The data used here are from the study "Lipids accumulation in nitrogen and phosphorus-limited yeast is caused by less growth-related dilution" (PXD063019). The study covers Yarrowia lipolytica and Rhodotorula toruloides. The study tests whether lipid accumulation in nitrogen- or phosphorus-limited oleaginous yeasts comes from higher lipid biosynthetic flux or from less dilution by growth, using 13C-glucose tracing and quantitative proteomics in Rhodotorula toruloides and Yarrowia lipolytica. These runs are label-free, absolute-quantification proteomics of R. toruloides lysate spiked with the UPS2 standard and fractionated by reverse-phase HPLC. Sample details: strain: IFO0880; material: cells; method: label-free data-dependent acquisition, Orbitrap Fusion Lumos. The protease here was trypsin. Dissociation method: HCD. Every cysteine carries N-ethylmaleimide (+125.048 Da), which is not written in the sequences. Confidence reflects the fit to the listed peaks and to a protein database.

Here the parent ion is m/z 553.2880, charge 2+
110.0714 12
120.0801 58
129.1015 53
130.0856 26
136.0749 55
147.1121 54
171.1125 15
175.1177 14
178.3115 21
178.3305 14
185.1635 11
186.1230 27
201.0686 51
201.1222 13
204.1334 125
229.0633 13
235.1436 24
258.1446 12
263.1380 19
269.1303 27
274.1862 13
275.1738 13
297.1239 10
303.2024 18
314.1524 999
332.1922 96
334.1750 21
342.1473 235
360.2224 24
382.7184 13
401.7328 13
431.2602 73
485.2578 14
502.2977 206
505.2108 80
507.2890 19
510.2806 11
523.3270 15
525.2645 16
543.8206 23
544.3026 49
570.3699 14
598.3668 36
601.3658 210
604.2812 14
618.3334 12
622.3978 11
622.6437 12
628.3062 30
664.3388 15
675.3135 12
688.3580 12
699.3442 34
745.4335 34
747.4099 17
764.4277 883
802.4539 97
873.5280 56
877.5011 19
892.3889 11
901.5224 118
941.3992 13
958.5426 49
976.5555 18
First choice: CIYVAVGQK, probability 99%
Mods: only the fixed ones; Precursor error: -2.1 ppm; Backbone bonds with an ion: 7 of 8; Cleavage: one end was not made by the enzyme; Residues whose order the peaks leave open: C1-I2
Ions assigned:
  129.10 y1-H2O
  130.09 y1-NH3
  136.07 imm. Y
  147.11 y1
  171.11 internal VA
  201.07 a1
  235.14 internal YV-CO
  258.14 y2-NH3
  263.14 internal YV
  275.17 y2
  314.15 a2
  332.19 y3
  334.18 internal YVA
  342.15 b2
  382.72 y7^2
  431.26 y4
  502.30 y5
  505.21 b3
  601.37 y6
  604.28 b4
  675.31 b5
  764.43 y7